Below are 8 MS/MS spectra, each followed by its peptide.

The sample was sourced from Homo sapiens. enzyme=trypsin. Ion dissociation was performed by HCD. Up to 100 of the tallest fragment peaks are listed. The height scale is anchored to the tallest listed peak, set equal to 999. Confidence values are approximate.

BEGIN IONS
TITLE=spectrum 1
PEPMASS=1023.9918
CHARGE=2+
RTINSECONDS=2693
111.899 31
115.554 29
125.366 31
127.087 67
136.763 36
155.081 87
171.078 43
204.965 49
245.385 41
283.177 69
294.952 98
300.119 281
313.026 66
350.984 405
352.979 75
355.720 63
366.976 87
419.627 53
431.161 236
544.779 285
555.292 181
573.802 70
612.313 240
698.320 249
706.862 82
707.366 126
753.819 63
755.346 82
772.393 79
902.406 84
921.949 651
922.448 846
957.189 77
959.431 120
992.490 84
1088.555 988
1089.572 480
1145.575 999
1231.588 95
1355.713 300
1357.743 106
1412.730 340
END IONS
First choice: GFPGEM(+15.99)GPIGPPGPQGPPGER
Confidence in the match: good
Modifications: oxidation on M6 | Molecular formula: C90H135N25O28S | Matched intensity: 67% | Cleavages seen: 7 of 20 | Organism: Homo sapiens
Identified fragments:
ion	m/z
y5	555.292
y6	612.313
y11	1088.555
y11++	544.779
y12	1145.575
y14	1355.713
y15	1412.730
y15++	706.862
y19++	921.949
b9	902.406
b10	959.431
b11-CH4SO	992.490
int. PG-CO	127.087
int. PG	155.081
int. PGEM(+15.99)	431.161
y15++ iso1	707.366
y19++ iso1	922.448

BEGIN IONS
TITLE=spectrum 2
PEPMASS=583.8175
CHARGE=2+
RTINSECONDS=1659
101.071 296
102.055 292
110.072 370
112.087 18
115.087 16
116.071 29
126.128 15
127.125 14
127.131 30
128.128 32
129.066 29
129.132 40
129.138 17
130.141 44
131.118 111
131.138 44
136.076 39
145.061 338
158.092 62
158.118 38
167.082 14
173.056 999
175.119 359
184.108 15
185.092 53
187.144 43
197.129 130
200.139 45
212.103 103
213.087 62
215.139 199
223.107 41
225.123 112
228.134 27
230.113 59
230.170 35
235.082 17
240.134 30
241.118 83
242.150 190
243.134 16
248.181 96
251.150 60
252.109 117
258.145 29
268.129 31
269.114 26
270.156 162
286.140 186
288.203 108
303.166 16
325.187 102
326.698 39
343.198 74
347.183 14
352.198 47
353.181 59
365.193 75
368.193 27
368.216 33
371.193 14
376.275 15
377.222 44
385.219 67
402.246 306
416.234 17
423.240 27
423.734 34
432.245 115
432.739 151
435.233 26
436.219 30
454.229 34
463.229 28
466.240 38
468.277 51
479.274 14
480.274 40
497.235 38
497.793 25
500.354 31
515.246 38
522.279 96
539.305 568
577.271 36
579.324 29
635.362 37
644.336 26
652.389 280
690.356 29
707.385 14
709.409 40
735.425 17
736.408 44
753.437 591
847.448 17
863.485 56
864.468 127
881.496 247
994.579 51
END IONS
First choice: (+43.01)-ELQTLHNLR
Confidence in the match: firm
Modifications: carbamylation on the N-terminus | Molecular formula: C49H83N17O16 | Matched intensity: 81% | Cleavages seen: 8 of 8
Identified fragments:
ion	m/z
y1	175.119
y2	288.203
y3	402.246
y4	539.305
y4++	270.156
y5	652.389
y5++	326.698
y6	753.437
y6++	377.222
y7	881.496
y8	994.579
y8++	497.793
b1	173.056
b2	286.140
b4	515.246
y1-NH3	158.092
y3-NH3	385.219
y4-NH3	522.279
y5-NH3	635.362
y6-H2O	735.425
y6-NH3	736.408
y6-H2O++	368.216
y7-H2O	863.485
y7-NH3	864.468
y7-H2O++	432.245
y7-NH3++	432.739
b2-H2O	268.129
b4-H2O	497.235
a1	145.061
a2	258.145
int. TL-CO	187.144
int. TL-H2O	197.129
int. NL-CO	200.139
int. QT-H2O	212.103
int. TL	215.139
int. NL	228.134
int. QT	230.113
int. LQ	242.150
int. LH	251.150
int. HN	252.109
int. LQT-H2O	325.187
int. LQT	343.198
int. TLH	352.198
int. LHN	365.193
int. TLHN	466.240
imm. Q	101.071
imm. E	102.055
imm. H	110.072
imm. R-NH3	112.087

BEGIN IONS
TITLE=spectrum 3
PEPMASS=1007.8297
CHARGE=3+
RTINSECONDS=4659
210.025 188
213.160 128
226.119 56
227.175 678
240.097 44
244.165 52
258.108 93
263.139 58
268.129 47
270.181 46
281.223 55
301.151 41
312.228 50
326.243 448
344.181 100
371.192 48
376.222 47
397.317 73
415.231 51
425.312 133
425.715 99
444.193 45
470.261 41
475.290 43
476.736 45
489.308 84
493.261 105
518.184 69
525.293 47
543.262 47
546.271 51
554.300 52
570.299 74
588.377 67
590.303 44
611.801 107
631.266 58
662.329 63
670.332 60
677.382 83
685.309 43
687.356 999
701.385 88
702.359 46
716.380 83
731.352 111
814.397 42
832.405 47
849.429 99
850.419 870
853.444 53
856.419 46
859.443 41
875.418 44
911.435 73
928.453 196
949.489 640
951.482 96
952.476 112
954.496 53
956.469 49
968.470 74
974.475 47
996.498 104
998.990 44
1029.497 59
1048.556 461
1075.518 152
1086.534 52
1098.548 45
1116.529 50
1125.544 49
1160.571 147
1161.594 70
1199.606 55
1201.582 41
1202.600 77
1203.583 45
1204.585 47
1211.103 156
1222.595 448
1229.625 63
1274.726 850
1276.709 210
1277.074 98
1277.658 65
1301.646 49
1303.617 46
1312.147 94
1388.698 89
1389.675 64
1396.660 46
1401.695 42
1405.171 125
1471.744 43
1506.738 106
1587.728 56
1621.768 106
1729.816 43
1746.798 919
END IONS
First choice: VLGEAMTGISQNAKN(+0.98)GNLPEFGDAISTASK
Confidence in the match: good
Modifications: deamidation on N15 | Molecular formula: C128H209N35O47S | Matched intensity: 18% | Cleavages seen: 16 of 29 | Organism: Homo sapiens
Identified fragments:
ion	m/z
y5	493.261
y7	677.382
y9	849.429
y10	996.498
y11	1125.544
y12	1222.595
y12++	611.801
y15	1506.738
y16	1621.768
y21++	1075.518
y23++	1160.571
y24++	1211.103
y26++	1312.147
y28++	1405.171
b2	213.160
b3	270.181
b5	470.261
b12	1201.582
y9-NH3	832.405
y12-H2O	1204.585
y26-NH3++	1303.617
y28-NH3++	1396.660

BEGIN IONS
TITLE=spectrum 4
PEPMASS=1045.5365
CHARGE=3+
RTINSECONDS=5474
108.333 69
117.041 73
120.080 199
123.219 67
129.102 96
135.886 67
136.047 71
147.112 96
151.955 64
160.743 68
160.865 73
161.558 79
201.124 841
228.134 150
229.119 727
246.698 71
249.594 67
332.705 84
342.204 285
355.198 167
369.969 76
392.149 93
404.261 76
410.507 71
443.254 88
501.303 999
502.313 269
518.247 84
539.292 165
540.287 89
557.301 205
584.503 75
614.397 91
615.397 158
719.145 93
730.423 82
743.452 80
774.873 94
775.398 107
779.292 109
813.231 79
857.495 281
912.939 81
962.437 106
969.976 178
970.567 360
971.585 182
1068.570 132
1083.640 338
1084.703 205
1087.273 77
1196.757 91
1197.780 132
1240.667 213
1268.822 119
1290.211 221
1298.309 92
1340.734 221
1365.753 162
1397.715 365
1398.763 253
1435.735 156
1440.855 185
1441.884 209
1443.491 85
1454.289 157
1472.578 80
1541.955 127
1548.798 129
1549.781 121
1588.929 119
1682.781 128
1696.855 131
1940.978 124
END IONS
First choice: DILNTVADRC(+57.02)EM(+15.99)LFEDLLLNEIPEKK
Confidence in the match: good
Modifications: carbamidomethylation on C10 and oxidation on M12 | Molecular formula: C136H224N34O46S2 | Matched intensity: 38% | Cleavages seen: 8 of 25 | Organism: Homo sapiens
Identified fragments:
ion	m/z
y1	147.112
y4	501.303
y5	614.397
y8	970.567
y9	1083.640
b2	229.119
b3	342.204
b5	557.301
y1-H2O	129.102
b5-H2O	539.292
a2	201.124
int. PEK	355.198
int. FED	392.149
imm. F	120.080

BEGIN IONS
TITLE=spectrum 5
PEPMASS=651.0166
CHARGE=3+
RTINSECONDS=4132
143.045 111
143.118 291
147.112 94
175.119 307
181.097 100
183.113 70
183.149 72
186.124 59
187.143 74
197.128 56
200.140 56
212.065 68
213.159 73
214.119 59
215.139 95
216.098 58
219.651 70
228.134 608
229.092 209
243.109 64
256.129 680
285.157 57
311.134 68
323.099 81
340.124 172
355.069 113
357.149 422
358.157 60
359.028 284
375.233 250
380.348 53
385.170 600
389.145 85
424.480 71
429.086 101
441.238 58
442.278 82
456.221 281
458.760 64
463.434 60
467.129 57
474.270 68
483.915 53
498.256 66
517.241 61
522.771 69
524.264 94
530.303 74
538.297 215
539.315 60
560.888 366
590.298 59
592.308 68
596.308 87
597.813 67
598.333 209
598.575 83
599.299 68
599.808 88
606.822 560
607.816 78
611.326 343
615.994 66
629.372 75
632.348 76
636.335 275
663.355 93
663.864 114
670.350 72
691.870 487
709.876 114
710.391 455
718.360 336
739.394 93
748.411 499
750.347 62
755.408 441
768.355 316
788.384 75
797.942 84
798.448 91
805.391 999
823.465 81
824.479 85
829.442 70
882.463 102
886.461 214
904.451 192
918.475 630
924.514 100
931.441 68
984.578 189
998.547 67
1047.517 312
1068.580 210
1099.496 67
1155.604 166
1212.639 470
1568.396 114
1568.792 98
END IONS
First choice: NNQVLGIGSGSTIVHAVQ(+0.98)R
Confidence in the match: firm
Modifications: deamidation on Q18 | Molecular formula: C82H139N27O28 | Matched intensity: 35% | Cleavages seen: 14 of 18 | Organism: Homo sapiens
Identified fragments:
ion	m/z
y1	175.119
y4	474.270
y5	611.326
y6	710.391
y7	823.465
y8	924.514
y10	1068.580
y11	1155.604
y12	1212.639
y12++	606.822
y13++	663.355
y14++	691.870
y15++	748.411
y16++	797.942
b2	229.092
b3	357.149
b4	456.221
b15++	739.394
y12-H2O++	597.813
b2-NH3	212.065
b3-NH3	340.124
int. GIG	228.134
y16++ iso1	798.448

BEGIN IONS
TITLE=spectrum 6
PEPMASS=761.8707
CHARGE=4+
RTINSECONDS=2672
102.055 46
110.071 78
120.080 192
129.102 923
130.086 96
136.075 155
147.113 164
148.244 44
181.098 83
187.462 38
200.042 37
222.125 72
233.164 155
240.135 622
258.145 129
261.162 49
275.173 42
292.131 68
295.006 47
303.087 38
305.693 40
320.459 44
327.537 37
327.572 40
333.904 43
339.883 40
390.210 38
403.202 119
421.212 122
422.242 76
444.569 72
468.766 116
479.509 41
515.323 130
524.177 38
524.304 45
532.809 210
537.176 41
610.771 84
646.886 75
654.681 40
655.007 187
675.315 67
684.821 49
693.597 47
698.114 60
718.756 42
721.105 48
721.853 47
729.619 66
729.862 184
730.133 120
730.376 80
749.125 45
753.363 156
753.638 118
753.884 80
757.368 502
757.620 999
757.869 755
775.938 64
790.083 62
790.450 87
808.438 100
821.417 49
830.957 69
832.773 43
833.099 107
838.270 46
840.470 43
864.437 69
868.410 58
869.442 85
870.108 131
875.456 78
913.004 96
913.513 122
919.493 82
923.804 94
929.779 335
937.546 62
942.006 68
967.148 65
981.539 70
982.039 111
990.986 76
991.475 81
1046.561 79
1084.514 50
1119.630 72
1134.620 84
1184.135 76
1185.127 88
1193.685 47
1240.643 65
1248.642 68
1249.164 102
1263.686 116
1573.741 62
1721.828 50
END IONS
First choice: EKYQEEFEHFQQELDKKKEEFQK
Confidence in the match: good
Modifications: none | Molecular formula: C137H202N34O45 | Matched intensity: 53% | Cleavages seen: 11 of 22 | Organism: Homo sapiens
Identified fragments:
ion	m/z
y1	147.113
y2	275.173
y3	422.242
y6	808.438
y7++	468.766
y8++	532.809
y15+++	654.681
y21+++	929.779
y22++++	729.619
b2	258.145
b3	421.212
b9++	610.771
y1-H2O	129.102
y1-NH3	130.086
y7-NH3	919.493
y8-NH3++	524.304
b2-H2O	240.135
b3-H2O	403.202
a1	102.055
prec-H2O++++	757.368
prec-NH3++++	757.620
imm. H	110.071
imm. F	120.080
imm. Y	136.075
prec-NH3++++ iso1	757.869

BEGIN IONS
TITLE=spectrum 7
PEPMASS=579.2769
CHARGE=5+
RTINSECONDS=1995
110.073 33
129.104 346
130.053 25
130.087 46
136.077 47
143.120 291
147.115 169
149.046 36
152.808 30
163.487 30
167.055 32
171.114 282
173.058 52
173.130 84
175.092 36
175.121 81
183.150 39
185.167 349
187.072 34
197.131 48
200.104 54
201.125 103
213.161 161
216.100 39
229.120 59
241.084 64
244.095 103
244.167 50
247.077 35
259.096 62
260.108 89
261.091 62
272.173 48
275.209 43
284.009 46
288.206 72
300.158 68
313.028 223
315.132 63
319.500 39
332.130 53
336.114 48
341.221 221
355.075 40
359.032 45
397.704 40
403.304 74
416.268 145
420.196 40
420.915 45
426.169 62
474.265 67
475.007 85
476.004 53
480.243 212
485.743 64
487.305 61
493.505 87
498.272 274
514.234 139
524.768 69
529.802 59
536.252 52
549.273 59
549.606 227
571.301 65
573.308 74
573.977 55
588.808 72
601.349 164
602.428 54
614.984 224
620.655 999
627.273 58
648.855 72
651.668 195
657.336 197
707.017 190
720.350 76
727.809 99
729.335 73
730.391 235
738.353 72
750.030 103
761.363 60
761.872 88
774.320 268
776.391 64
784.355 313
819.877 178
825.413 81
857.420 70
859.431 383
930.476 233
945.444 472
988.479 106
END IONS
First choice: AQDGAAMEMQPLKSEEGGDGDEKDKKK
Confidence in the match: good
Modifications: none | Molecular formula: C117H194N34O47S2 | Matched intensity: 29% | Cleavages seen: 13 of 26 | Organism: Homo sapiens
Identified fragments:
ion	m/z
y1	147.115
y2	275.209
y3	403.304
y8++	474.265
y11++	588.808
y14++	761.363
y15++	825.413
y17++	930.476
y17+++	620.655
y19+++	707.017
y20+++	750.030
b2	200.104
b3	315.132
b6	514.234
b8	774.320
y1-H2O	129.104
y1-NH3	130.087
b5-NH3	426.169
b7-H2O	627.273
int. DGA	244.095
int. AME	332.130

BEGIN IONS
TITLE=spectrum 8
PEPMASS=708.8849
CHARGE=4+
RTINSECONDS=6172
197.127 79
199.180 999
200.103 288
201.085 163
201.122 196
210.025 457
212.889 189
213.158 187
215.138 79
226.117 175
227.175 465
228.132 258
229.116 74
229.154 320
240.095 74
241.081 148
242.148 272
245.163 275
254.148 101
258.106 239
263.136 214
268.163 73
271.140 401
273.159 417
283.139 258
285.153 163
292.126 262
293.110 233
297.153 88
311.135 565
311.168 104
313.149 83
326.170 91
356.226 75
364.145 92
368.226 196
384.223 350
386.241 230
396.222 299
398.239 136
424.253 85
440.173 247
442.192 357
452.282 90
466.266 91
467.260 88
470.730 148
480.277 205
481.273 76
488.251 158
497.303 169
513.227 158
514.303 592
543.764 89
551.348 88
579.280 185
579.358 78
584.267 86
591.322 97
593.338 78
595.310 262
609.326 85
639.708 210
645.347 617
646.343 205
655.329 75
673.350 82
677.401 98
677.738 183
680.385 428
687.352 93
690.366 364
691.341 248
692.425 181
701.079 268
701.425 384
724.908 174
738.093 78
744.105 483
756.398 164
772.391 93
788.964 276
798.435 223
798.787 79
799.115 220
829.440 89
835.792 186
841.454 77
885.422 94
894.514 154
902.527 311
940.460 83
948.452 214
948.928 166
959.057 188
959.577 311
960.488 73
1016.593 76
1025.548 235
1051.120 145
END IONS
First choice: (-17.03)-QAQEYEALLNIKVKLEAEIATYRR
Confidence in the match: good
Modifications: cyclisation to pyroglutamate on the N-terminus | Molecular formula: C127H206N34O39 | Matched intensity: 17% | Cleavages seen: 9 of 23 | Organism: Homo sapiens
Identified fragments:
ion	m/z
y12++	724.908
y13++	788.964
y15++	902.527
y16++	959.057
y16+++	639.708
y17+++	677.401
y18++	1051.120
y18+++	701.079
y19+++	744.105
y21+++	841.454
b3	311.135
b4	440.173
a3	283.139
y17+++ iso1	677.738